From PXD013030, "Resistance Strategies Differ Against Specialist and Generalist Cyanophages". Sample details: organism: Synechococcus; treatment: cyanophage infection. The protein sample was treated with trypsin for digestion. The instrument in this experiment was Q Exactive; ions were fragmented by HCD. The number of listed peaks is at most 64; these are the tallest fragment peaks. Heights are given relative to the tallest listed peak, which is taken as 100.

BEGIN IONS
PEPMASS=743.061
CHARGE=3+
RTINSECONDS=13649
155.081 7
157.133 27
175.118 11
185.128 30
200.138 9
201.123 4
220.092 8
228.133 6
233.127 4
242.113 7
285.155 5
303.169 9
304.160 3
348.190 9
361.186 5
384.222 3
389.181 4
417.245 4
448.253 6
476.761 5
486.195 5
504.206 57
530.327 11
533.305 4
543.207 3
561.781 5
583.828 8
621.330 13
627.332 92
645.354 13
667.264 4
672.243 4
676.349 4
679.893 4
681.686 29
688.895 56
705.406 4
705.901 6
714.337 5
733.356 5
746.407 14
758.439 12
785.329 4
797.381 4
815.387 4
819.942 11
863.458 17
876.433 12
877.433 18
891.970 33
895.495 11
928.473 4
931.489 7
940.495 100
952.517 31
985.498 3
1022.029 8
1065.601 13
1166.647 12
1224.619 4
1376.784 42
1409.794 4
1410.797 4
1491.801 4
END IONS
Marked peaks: 175.118 y1 +R, 304.160 y2 +E, 417.245 y3 +I, 530.327 y4 +L, 645.354 y5 +D, 758.439 y6 +L, 895.495 y7 +H, 448.253 y7 2+, 952.517 y8 +G, 476.761 y8 2+, 1065.601 y9 +L, 533.305 y9 2+, 1166.647 y10 +T, 583.828 y10 2+, 1376.784 y12 +PL, 688.895 y12 2+, 1491.801 y13 +D, 746.407 y13 2+, 819.942 y14 2+ +F, 863.458 y15 2+ +S, 891.970 y16 2+ +G, 940.495 y17 2+ +P, 627.332 y17 3+, 1022.029 y18 2+ +Y, 681.686 y18 3+, 185.128 b2 +AL, 348.190 b3 +Y, 679.893 y12-H2O 2+, 931.489 y17-H2O 2+, 157.133 a2, 155.081 int(PG), 242.113 int(PGS), 389.181 int(PGSF), 504.206 int(PGSFD)
Rank 1: ALYPGSFDPLTLGHLDLIER
Confidence in the match: 50%
Close rivals: AIYPGSFDPITLGHLDIIER - 50%
Measured neutral mass: 2226.161 Da